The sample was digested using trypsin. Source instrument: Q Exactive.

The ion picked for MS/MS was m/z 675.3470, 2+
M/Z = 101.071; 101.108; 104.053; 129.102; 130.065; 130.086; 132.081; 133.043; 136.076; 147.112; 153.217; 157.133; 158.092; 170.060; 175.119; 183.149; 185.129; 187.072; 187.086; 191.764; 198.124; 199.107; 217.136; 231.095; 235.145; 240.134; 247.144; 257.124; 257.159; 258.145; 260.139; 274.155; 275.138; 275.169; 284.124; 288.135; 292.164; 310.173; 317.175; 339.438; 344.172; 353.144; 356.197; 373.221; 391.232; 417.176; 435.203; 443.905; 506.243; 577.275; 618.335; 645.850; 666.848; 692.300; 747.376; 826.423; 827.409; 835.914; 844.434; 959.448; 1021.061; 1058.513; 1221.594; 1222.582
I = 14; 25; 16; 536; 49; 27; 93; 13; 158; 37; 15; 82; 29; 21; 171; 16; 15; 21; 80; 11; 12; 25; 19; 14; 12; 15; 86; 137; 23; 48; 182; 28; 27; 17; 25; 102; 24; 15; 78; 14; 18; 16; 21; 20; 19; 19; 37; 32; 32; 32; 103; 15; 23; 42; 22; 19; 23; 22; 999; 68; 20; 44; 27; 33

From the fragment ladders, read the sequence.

The neutral mass calculated from the precursor m/z 675.3470 and charge 2+ is 1348.679 Da.

From a start of water plus a proton (19.018), the y ions read from the C-terminal end:
y1 175.119: +156.101 = R
y 618.335: +443.216 = an unassigned stretch
y 747.376: +129.041 = E
y 844.434: +97.058 = P
y 959.448: +115.014 = D
y 1058.513: +99.065 = V
y 1221.594: +163.081 = Y
MH+ minus the last y ion: 128.09 = K

b series, reading in from the N-terminus, initial value a proton (1.007):
b2 292.164: +291.157 = a gap (could be K + Y, in either order)
b3 391.232: +99.068 = V

Sequence with mass gaps: KYVDPE[gap 443.216]R.

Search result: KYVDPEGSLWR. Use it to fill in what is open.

GSLW weighs 443.217, for the gap of 443.216.
Its calculated mass is 1348.678 Da, and the precursor gives 1348.679.

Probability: 99%
Fragment ions: 101.108 -> a1, 136.076 -> imm. Y, 158.092 -> y1-NH3, 175.119 -> y1, 187.072 -> internal-EG, 240.134 -> internal-GSL-H2O, 258.145 -> internal-GSL, 274.155 -> b2-H2O, 275.138 -> b2-NH3, 284.124 -> internal-PEG, 292.164 -> b2, 344.172 -> y2-NH3, 373.221 -> b3-H2O, 391.232 -> b3, 618.335 -> y5, 747.376 -> y6, 826.423 -> y7-H2O, 827.409 -> y7-NH3, 844.434 -> y7, 959.448 -> y8, 1058.513 -> y9, 1221.594 -> y10
Probable second peptide in the scan: TWEELDAAC(cam)QK, charge 2, m/z 675.80; its peaks: 147.112 -> y1, 275.169 -> y2, 288.135 -> b2, 417.176 -> b3, 435.203 -> y3, 577.275 -> y5, 692.300 -> y6